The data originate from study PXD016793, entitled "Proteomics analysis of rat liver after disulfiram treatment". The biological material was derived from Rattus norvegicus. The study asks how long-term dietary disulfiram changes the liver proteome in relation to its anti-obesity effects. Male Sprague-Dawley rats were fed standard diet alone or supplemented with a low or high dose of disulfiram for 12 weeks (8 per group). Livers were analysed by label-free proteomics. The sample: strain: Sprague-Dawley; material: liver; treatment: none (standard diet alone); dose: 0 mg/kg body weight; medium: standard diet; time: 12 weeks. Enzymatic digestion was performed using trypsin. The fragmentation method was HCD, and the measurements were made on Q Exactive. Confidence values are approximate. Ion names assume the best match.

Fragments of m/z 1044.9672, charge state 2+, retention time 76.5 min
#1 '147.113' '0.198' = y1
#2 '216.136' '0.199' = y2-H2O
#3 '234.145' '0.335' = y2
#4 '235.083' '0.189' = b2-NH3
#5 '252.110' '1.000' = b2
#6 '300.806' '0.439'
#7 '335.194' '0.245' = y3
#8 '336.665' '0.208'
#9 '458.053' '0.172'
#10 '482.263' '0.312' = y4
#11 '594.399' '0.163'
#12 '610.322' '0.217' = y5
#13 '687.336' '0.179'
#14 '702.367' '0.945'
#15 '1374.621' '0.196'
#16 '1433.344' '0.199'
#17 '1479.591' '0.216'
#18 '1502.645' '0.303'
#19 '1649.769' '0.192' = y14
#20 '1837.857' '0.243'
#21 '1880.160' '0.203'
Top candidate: HNSTFEANSDTQFQFTSK
Assignment confidence: 90%
Alternative assignments: none in contention
Modified residues: none
Elemental formula: C90H129N25O33
Calculated mass: 2087.9185 Da
Precursor mass error: +0.7 ppm
Protein: Protein transport protein Sec16B (Sec16b, Q75N33)
Observed mass: 2087.920 Da